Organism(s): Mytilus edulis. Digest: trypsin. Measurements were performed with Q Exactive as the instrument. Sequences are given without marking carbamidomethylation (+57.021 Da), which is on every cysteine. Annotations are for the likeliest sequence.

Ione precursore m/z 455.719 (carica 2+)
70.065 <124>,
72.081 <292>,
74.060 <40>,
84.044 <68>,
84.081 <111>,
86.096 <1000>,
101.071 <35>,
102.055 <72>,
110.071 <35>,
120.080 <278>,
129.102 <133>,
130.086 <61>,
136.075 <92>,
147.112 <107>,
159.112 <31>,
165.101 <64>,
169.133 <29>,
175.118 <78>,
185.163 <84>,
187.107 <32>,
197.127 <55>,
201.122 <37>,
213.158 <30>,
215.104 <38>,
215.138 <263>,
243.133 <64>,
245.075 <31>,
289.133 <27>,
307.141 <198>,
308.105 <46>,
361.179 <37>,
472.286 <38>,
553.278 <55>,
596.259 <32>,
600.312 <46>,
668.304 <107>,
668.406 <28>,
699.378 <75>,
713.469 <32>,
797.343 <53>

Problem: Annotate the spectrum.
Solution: V immonium at 72.081 | E-H2O immonium at 84.044 | K-NH3 immonium at 84.081 | L/I immonium at 86.096 | E immonium at 102.055 | F immonium at 120.080 | y1-H2O at 129.102 | y1-NH3 at 130.086 | y1 at 147.112 | a2 at 215.138 | b2 at 243.133 | internal-ED at 245.075 | y2-H2O at 289.133 | y2 at 307.141 | internal-FC at 308.105 | y4 at 553.278 | y5 at 668.304 | y6 at 797.343

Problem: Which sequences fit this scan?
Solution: LEDVFCK
Match confidence: almost certain, 98%

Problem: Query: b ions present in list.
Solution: b2.